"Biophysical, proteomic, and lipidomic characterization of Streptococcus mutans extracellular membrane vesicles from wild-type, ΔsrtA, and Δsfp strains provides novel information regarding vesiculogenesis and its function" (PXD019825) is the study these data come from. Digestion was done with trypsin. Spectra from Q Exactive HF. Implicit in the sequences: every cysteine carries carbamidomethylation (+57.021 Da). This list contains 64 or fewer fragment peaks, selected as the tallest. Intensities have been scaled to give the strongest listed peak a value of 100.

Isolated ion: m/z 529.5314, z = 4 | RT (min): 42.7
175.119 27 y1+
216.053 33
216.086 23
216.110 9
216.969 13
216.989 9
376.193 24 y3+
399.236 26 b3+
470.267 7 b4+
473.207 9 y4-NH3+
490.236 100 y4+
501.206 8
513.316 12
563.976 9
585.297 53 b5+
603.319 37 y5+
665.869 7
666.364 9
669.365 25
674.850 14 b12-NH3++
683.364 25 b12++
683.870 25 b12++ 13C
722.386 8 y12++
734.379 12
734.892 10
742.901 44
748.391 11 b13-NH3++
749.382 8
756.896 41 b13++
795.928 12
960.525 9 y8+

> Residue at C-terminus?
That is arginine (R).

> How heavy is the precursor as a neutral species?
Neutral mass = 4 × (m/z − 1.00728) = 2114.096 Da.

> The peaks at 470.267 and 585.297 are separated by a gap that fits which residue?
The two peaks differ by 115.030; this matches aspartate (D), residue mass 115.027.

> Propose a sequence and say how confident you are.
RIEADSNNVRPLFINNSR
Est. probability: 0.99

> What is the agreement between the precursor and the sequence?
The m/z should be 529.5318 in theory, so the error is -0.8 ppm.

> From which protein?
Shikimate kinase (aroK, A0AAX1K5B1), residues 104 to 121.

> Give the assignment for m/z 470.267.
The identity of the m/z 470.267 peak is b4+: the first 4 residues (RIEA), charge 1+.